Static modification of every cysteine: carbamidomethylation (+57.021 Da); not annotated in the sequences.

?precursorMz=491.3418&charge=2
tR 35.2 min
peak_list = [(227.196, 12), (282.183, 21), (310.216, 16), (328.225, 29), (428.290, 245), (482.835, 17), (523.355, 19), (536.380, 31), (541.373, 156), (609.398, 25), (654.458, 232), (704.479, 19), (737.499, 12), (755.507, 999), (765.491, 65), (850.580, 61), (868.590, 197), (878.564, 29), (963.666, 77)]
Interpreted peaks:
| m/z | ion |
|---|---|
| 428.290 | y(4) |
| 541.373 | y(5) |
| 654.458 | y(6) |
| 755.507 | y(7) |
| 868.590 | y(8) |
| 328.225 | b(3) |
| 737.499 | y(7)-18 |
| 850.580 | y(8)-18 |
| 310.216 | b(3)-18 |
| 536.380 | b(5)-18 |
| 704.479 | b(7)-18 |
| 282.183 | internal-LPA |
Peptide call: LLTLLPALK
Confidence: almost certain
Mods: none | Monoisotopic mass: 980.6634 Da | Mass error: +5.7 ppm | Intensity explained: 89% | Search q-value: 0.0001 | Residues whose order the peaks leave open: P6-K9

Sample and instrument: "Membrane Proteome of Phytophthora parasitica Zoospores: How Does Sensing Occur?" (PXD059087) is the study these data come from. organism=Phytophthora nicotianae. Experimental condition: material: zoospore flagella membrane fraction; time: zoospore stage; medium: V8 liquid medium, then 2% water agar for 7 days, zoospores released in water; extract: membrane-enriched (Mem-PER), SDS-PAGE gel band in-gel tryptic digest. The digestion used trypsin. Acquisition instrument: timsTOF Pro.